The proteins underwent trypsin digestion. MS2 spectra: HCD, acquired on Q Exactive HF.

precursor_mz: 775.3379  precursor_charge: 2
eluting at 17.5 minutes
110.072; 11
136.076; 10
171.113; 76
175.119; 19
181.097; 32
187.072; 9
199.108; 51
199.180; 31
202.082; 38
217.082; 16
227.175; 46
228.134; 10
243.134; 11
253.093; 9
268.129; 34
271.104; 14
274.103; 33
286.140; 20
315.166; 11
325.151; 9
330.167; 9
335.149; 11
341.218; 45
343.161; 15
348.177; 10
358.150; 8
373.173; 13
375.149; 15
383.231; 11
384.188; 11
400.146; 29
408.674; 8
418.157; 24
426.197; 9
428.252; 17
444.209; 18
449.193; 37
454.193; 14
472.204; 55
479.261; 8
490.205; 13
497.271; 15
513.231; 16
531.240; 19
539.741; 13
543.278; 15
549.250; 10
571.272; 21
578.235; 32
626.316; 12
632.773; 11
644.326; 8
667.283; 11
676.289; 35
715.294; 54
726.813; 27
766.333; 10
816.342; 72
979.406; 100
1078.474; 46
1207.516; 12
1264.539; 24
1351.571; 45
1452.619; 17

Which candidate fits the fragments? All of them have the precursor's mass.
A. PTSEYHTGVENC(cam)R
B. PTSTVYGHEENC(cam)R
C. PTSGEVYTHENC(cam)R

C: PTSGEVYTHENC(cam)R.

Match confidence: 0.99
Assigned peaks:
- 175.119: y1
- 335.149: y2
- 449.193: y3
- 578.235: y4
- 715.294: y5
- 816.342: y6
- 408.674: y6 2+
- 979.406: y7
- 490.205: y7 2+
- 1078.474: y8
- 539.741: y8 2+
- 1207.516: y9
- 1264.539: y10
- 632.773: y10 2+
- 1351.571: y11
- 676.289: y11 2+
- 1452.619: y12
- 726.813: y12 2+
- 199.108: b2
- 286.140: b3
- 343.161: b4
- 472.204: b5
- 571.272: b6
- 667.283: y11-H2O 2+
- 181.097: b2-H2O
- 268.129: b3-H2O
- 325.151: b4-H2O
- 454.193: b5-H2O
- 171.113: a2
- 315.166: a4
- 444.209: a5
- 543.278: a6
- 766.333: parent-H2O 2+
- 187.072: int(GE)
- 274.103: int(SGE)
- 373.173: int(SGEV)
- 375.149: int(TSGE)
- 110.072: Imm-H
- 136.076: Imm-Y